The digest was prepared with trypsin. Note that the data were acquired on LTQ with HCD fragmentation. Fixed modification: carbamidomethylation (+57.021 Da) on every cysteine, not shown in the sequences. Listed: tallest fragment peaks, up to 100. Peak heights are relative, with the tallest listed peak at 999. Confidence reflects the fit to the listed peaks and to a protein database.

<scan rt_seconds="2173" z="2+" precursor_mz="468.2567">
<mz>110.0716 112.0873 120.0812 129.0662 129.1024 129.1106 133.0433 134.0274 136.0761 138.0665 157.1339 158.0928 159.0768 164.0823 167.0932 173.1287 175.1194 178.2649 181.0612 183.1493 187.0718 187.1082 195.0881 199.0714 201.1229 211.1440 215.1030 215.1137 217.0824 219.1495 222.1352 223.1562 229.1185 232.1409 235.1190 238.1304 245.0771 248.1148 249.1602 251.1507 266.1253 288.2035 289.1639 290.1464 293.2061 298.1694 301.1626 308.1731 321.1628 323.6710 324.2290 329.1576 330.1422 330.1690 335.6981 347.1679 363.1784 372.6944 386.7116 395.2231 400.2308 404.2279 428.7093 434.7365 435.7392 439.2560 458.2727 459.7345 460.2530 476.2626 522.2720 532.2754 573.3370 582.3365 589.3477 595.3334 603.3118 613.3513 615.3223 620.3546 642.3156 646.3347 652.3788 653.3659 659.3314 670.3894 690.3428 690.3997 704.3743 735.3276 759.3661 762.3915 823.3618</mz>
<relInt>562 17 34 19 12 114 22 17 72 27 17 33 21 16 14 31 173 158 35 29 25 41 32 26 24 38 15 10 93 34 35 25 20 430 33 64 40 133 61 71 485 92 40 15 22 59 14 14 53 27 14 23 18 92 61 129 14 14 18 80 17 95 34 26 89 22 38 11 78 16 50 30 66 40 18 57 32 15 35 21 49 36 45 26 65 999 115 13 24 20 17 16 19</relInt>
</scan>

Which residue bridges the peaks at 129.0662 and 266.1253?
Observed difference: 137.0591. Matching residue: histidine (H). Residue mass: 137.0589.

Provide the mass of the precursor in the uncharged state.
Evaluating 2 × (m/z − 1.00728) gives 934.499 Da.

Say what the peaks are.
175.1194 is y1 +R, 232.1409 is y2 +G, 347.1679 is y3 +D, 460.2530 is y4 +L, 573.3370 is y5 +L, 670.3894 is y6 +P, 335.6981 is y6²⁺, 404.2279 is y7²⁺ +H, 129.0662 is b2 +AG, 266.1253 is b3 +H, 363.1784 is b4 +P, 476.2626 is b5 +L, 589.3477 is b6 +L, 704.3743 is b7 +D, 158.0928 is y1-NH3, 215.1137 is y2-NH3, 329.1576 is y3-H2O, 330.1422 is y3-NH3, 652.3788 is y6-H2O, 653.3659 is y6-NH3, 395.2231 is y7-H2O²⁺, 248.1148 is b3-H2O, 238.1304 is a3, 167.0932 is internal GH-CO, 183.1493 is internal PL-CO, 195.0881 is internal GH, 201.1229 is internal LD-CO, 211.1440 is internal PL, 229.1185 is internal LD, 235.1190 is internal HP, 324.2290 is internal PLL, 439.2560 is internal PLLD, 110.0716 is immonium H, 112.0873 is immonium R-NH3

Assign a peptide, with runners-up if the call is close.
#1 AGHPLLDGR (0.99)

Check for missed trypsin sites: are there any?
The peptide contains none.

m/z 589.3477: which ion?
Peak m/z 589.3477 -> b6: the first 6 residues (AGHPLL), charge 1+.

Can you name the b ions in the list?
b2, b3, b4, b5, b6 and b7.

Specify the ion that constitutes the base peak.
m/z 670.3894, ion y6, the last 6 residues (PLLDGR), charge 1+.